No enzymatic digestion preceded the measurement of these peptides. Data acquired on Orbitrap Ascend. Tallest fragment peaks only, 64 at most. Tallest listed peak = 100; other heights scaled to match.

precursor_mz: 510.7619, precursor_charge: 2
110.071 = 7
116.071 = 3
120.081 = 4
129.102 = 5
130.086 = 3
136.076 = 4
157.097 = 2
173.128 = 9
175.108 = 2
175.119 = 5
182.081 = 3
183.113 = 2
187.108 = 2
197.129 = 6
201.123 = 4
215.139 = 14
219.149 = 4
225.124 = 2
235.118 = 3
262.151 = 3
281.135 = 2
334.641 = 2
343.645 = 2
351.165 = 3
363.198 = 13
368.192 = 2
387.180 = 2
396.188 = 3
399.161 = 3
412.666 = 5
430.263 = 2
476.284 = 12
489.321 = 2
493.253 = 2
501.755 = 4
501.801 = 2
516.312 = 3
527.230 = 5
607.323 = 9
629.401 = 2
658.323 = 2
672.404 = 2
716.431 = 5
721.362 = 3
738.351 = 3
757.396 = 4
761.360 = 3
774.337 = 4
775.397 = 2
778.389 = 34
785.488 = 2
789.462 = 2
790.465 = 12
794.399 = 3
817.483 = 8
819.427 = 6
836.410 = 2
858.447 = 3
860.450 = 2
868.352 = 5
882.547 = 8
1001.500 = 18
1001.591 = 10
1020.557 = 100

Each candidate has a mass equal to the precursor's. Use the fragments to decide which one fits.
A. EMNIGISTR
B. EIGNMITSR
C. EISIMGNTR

EIGNMITSR, labeled B. The matched b and y ions number 4 for A, 8 for B and 2 for C.

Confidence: 99%
What each peak is: 175.12 -> y1, 262.15 -> y2, 363.20 -> y3, 476.28 -> y4, 607.32 -> y5, 721.36 -> y6, 778.39 -> y7, 658.32 -> b6, 761.36 -> y7-NH3, 225.12 -> b2-H2O, 396.19 -> b4-H2O, 527.23 -> b5-H2O, 215.14 -> a2, 501.76 -> p-H2O++